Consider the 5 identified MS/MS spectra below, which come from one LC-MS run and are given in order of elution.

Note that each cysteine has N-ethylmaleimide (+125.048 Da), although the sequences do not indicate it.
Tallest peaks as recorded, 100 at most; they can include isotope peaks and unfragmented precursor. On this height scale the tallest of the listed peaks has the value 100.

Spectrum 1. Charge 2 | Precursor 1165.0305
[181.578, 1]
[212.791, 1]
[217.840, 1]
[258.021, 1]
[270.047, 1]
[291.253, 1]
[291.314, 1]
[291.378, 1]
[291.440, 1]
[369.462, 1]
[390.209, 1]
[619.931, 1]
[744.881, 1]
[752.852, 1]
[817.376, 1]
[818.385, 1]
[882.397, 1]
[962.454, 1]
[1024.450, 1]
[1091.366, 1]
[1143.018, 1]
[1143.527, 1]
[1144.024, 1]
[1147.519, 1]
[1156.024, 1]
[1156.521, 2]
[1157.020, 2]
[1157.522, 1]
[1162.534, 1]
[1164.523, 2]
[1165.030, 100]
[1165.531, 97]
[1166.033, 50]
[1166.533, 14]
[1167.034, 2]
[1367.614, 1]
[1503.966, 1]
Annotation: 390.209 = y3 | 962.454 = y9 | 1162.534 = y11 | 752.852 = y14++ | 817.376 = y15++ | 1024.450 = y19++ | 1367.614 = b13 | 1156.024 = parent-H2O++ | 1165.030 = parent++ | 1156.521 = parent-H2O++ 13C | 1157.020 = parent-H2O++ 13C2 | 1157.522 = parent-H2O++ 13C3 | 1165.531 = parent++ 13C | 1166.033 = parent++ 13C2 | 1166.533 = parent++ 13C3
Leading candidate: [Gln->pyro-Glu]-QAVGVEEEGREAEATSPSENTR (0.90)
Calculated mass: 2328.0466 Da | Intensity explained: 95% | Precursor neutral mass: 2328.046 Da | Order not fixed by the main ion series: Q1-V3, G4-E7, G9-E11, A12-E13, A14-E19, N20-R22

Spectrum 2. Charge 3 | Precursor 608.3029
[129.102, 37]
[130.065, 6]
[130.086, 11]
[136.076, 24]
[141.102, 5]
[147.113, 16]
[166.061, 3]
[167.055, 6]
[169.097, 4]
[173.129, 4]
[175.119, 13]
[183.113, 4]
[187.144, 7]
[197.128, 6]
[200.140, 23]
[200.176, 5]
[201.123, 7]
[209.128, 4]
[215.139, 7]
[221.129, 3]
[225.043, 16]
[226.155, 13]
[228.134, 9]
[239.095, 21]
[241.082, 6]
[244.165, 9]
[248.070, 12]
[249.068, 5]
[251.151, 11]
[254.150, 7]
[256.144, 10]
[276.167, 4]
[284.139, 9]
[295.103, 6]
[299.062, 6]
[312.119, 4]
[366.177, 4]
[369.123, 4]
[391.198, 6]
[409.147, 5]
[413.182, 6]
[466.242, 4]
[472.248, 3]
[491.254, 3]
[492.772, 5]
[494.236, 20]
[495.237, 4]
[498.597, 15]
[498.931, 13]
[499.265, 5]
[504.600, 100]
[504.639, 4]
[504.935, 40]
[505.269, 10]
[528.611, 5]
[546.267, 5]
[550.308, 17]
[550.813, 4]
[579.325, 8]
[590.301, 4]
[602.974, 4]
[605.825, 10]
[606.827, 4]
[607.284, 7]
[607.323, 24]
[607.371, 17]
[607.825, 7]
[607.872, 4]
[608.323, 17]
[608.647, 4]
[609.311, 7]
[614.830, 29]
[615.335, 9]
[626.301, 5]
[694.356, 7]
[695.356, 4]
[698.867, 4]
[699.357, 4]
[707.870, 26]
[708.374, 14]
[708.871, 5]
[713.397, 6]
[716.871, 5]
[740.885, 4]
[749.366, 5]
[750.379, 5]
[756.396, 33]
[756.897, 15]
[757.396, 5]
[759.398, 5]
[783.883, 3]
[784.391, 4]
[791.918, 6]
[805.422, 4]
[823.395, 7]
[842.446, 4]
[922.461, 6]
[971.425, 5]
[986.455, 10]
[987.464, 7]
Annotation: 147.113 = y1 | 244.165 = y2 | 550.308 = y9++ | 614.830 = y10++ | 707.870 = y11++ | 756.396 = y12++ | 504.600 = y12+++ | 791.918 = y13++ | 241.082 = b2 | 312.119 = b3 | 129.102 = y1-H2O | 130.086 = y1-NH3 | 226.155 = y2-H2O | 605.825 = y10-H2O++ | 698.867 = y11-H2O++ | 699.357 = y11-NH3++ | 413.182 = int PWE | 504.935 = y12+++ 13C | 505.269 = y12+++ 13C2 | 550.813 = y9++ 13C | 615.335 = y10++ 13C | 708.374 = y11++ 13C | 708.871 = y11++ 13C2 | 756.897 = y12++ 13C | 757.396 = y12++ 13C2
Leading candidate: [Gln->pyro-Glu]-QEAPWELEQDKNKPK (0.99)
Calculated mass: 1821.8897 Da | Intensity explained: 44% | Precursor neutral mass: 1821.887 Da | Order not fixed by the main ion series: Q1-E2, L7-K13

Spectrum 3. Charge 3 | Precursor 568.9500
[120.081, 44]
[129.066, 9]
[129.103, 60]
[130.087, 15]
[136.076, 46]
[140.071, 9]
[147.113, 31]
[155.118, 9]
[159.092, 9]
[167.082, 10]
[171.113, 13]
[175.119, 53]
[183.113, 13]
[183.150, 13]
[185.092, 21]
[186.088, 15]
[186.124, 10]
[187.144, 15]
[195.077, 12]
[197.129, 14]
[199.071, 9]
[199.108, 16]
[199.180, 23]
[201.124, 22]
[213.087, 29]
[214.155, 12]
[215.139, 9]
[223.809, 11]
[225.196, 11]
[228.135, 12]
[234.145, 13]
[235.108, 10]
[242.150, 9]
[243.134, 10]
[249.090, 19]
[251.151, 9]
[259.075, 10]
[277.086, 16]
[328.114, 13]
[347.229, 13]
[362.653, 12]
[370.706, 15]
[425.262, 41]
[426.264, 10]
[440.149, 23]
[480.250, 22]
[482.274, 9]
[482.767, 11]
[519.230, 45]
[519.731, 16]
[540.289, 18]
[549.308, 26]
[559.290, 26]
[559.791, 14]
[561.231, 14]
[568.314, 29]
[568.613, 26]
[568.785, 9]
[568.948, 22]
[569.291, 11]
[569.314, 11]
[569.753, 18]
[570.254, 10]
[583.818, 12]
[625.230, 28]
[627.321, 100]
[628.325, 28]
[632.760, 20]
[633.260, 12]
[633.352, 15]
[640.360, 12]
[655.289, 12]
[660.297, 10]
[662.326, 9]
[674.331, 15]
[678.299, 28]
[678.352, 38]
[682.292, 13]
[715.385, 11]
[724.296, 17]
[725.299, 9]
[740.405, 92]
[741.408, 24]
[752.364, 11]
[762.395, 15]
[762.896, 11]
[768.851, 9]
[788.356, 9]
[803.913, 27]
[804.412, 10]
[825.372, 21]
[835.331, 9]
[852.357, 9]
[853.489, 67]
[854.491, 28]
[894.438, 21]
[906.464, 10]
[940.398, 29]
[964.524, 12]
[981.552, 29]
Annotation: 175.119 = y1 | 425.262 = y3 | 540.289 = y4 | 627.321 = y5 | 740.405 = y6 | 370.706 = y6++ | 853.489 = y7 | 981.552 = y8 | 633.352 = y11++ | 277.086 = b2 | 440.149 = b3 | 625.230 = b5 | 724.296 = b6 | 852.357 = b7 | 964.524 = y8-NH3 | 482.274 = y8-H2O++ | 482.767 = y8-NH3++ | 213.087 = b2-CH4SO | 259.075 = b2-H2O | 561.231 = b5-CH4SO | 660.297 = b6-CH4SO | 788.356 = b7-CH4SO | 835.331 = b7-NH3 | 249.090 = a2 | 568.948 = parent+++ | 136.076 = immonium Y | 426.264 = y3 13C | 628.325 = y5 13C | 725.299 = b6 13C | 741.408 = y6 13C | 854.491 = y7 13C
Leading candidate: M[Oxidation]EYANVQLLSDHLR (0.99)
Calculated mass: 1703.8301 Da | Intensity explained: 42% | Precursor neutral mass: 1703.828 Da | Order not fixed by the main ion series: M1-E2, A4-N5, H12-L13

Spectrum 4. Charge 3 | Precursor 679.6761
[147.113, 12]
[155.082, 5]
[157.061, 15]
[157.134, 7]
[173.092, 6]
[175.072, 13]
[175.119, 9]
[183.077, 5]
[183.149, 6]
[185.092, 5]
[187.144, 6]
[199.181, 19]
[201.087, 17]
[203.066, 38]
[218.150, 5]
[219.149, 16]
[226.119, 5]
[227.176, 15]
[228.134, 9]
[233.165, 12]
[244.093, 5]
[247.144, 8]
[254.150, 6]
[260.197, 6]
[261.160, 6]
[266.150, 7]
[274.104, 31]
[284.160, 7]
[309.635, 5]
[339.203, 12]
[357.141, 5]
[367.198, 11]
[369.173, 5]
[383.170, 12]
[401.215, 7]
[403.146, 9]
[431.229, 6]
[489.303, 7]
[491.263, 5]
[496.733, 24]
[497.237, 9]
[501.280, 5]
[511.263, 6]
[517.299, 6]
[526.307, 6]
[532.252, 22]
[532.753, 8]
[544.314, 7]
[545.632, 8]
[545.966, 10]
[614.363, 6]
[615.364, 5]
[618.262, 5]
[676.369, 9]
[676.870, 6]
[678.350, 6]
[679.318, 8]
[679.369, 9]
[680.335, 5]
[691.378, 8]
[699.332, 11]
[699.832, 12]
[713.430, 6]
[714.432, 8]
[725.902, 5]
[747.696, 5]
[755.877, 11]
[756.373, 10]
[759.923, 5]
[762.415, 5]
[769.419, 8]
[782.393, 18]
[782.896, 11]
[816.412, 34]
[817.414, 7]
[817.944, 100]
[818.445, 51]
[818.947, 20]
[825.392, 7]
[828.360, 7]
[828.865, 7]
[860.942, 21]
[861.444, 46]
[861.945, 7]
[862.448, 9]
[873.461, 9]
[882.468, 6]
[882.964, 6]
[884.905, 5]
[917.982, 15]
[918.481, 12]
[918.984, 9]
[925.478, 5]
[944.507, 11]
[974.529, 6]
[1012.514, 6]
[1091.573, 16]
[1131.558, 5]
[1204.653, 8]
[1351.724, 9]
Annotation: 147.113 = y1 | 861.444 = y8 | 431.229 = y8++ | 974.529 = y9 | 618.262 = b5 | 309.635 = b5++ | 383.170 = b6++ | 496.733 = b8++ | 532.252 = b9++ | 825.392 = b15++ | 497.237 = b8++ 13C | 532.753 = b9++ 13C | 862.448 = y8 13C
Leading candidate: HDLHDFINALGSNQSLQK (0.90)
Calculated mass: 2036.0076 Da | Intensity explained: 15% | Precursor neutral mass: 2036.006 Da | Order not fixed by the main ion series: H1-D5, I7-N8, G11-S15, L16-Q17

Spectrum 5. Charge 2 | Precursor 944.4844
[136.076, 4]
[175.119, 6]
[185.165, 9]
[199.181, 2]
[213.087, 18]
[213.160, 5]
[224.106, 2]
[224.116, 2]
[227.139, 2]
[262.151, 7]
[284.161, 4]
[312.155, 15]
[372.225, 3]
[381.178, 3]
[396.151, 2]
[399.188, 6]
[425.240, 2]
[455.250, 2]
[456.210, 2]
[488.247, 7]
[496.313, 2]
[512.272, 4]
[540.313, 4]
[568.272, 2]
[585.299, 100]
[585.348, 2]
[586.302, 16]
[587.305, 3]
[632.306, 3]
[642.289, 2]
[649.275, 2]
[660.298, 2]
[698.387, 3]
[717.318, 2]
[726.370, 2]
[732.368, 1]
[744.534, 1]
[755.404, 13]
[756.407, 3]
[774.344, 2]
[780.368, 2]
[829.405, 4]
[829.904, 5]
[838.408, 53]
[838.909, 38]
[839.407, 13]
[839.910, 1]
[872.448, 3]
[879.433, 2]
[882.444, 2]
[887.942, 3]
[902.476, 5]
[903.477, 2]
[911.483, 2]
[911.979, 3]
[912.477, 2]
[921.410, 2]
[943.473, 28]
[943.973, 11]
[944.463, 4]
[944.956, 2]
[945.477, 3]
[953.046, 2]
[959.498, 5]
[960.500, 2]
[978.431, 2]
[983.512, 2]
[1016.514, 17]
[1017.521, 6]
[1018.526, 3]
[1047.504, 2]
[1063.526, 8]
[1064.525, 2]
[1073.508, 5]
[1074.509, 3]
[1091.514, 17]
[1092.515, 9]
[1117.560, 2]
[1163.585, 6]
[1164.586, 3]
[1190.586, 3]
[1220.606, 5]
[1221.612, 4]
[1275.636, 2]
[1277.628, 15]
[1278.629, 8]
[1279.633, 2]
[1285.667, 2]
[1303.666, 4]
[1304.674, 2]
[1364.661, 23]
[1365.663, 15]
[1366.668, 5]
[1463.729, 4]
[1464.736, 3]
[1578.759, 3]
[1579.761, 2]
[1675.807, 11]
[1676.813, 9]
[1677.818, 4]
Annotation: 175.119 = y1 | 262.151 = y2 | 488.247 = y4 | 585.299 = y5 | 698.387 = y6 | 755.404 = y7 | 902.476 = y8 | 959.498 = y9 | 1016.514 = y10 | 1163.585 = y11 | 1220.606 = y12 | 1277.628 = y13 | 1364.661 = y14 | 1463.729 = y15 | 732.368 = y15++ | 1578.759 = y16 | 1675.807 = y17 | 838.408 = y17++ | 887.942 = y18++ | 213.160 = b2 | 425.240 = b4 | 872.448 = b9 | 1190.586 = b13 | 1303.666 = b14 | 568.272 = y5-NH3 | 829.405 = y17-H2O++ | 879.433 = y18-NH3++ | 1285.667 = b14-H2O | 185.165 = a2 | 213.087 = int PD | 312.155 = int VPD | 399.188 = int PDVS | 456.210 = int PDVSG | 586.302 = y5 13C | 587.305 = y5 13C2 | 756.407 = y7 13C | 829.904 = y17-H2O++ 13C | 838.909 = y17++ 13C | 839.407 = y17++ 13C2 | 839.910 = y17++ 13C3 | 903.477 = y8 13C | 960.500 = y9 13C | 1017.521 = y10 13C | 1018.526 = y10 13C2 | 1164.586 = y11 13C | 1221.612 = y12 13C | 1278.629 = y13 13C | 1279.633 = y13 13C2 | 1304.674 = b14 13C | 1365.663 = y14 13C | 1366.668 = y14 13C2 | 1464.736 = y15 13C | 1579.761 = y16 13C | 1676.813 = y17 13C | 1677.818 = y17 13C2
Leading candidate: LVPDVSGGFGGFGLPPESR (0.99)
Calculated mass: 1886.9527 Da | Intensity explained: 75% | Precursor neutral mass: 1886.954 Da | Order not fixed by the main ion series: P16-E17

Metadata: Derived from Drosophila melanogaster. Sample conditions: strain: S2R+; material: cells; genotype: control knockdown (lacZ dsRNA). Proteins were proteolysed with trypsin. Acquired on Q Exactive Plus with HCD.